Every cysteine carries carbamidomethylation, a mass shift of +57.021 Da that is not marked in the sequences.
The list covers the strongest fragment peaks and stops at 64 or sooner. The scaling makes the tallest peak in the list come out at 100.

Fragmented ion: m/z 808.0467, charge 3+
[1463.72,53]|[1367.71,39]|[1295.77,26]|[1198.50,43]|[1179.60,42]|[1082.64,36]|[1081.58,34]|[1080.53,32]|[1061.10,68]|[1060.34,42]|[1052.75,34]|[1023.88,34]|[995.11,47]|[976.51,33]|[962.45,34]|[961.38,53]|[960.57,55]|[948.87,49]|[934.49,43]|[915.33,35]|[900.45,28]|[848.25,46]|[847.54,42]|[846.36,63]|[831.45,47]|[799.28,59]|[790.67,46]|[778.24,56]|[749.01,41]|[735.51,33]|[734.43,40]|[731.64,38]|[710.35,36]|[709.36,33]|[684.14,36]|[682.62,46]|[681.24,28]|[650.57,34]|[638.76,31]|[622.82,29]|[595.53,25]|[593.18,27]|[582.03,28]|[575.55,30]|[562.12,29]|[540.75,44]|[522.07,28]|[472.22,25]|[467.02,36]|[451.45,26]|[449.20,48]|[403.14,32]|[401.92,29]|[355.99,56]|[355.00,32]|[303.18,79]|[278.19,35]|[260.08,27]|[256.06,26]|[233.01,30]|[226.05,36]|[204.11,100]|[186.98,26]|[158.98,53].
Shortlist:
* HW(diox)ITFNEPWVFSHAGYDVGK [strong, 90%]
PTMs: dioxidation on W2
Molecular formula: C115H152N28O31
Calculated monoisotopic mass: 2421.1178 Da
Error: +0.2 ppm
Cleavages seen: 9 of 19
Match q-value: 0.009
Residues the ladder does not order: H1-W2, I3-N6, E7-W9, F11-S12, G15-D17, G19-K20
Peak assignments:
[1463.72,53] [?]|[1367.71,39] [?]|[1295.77,26] [?]|[1198.50,43] [?]|[1179.60,42] [y11]|[1082.64,36] [?]|[1081.58,34] [?]|[1080.53,32] [y10]|[1061.10,68] [?]|[1060.34,42] [b17++]|[1052.75,34] [?]|[1023.88,34] [?]|[995.11,47] [?]|[976.51,33] [?]|[962.45,34] [?]|[961.38,53] [?]|[960.57,55] [?]|[948.87,49] [?]|[934.49,43] [?]|[915.33,35] [?]|[900.45,28] [?]|[848.25,46] [?]|[847.54,42] [y8 M+1]|[846.36,63] [y8]|[831.45,47] [b6]|[799.28,59] [?]|[790.67,46] [?]|[778.24,56] [?]|[749.01,41] [?]|[735.51,33] [?]|[734.43,40] [?]|[731.64,38] [?]|[710.35,36] [?]|[709.36,33] [y7]|[684.14,36] [?]|[682.62,46] [?]|[681.24,28] [?]|[650.57,34] [?]|[638.76,31] [?]|[622.82,29] [?]|[595.53,25] [b14+++]|[593.18,27] [?]|[582.03,28] [?]|[575.55,30] [?]|[562.12,29] [?]|[540.75,44] [y10++]|[522.07,28] [?]|[472.22,25] [?]|[467.02,36] [?]|[451.45,26] [?]|[449.20,48] [?]|[403.14,32] [?]|[401.92,29] [?]|[355.99,56] [b2]|[355.00,32] [?]|[303.18,79] [y3]|[278.19,35] [?]|[260.08,27] [?]|[256.06,26] [?]|[233.01,30] [?]|[226.05,36] [?]|[204.11,100] [y2]|[186.98,26] [?]|[158.98,53] [imm W].

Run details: Sampled organism(s): Arabidopsis thaliana. Sample details: material: seedlings (2-week-old); extract: anti-GFP immunoprecipitate. The proteins were cleaved with trypsin. Acquisition was done on Orbitrap Fusion. Fragment tolerance: 0.5 m/z.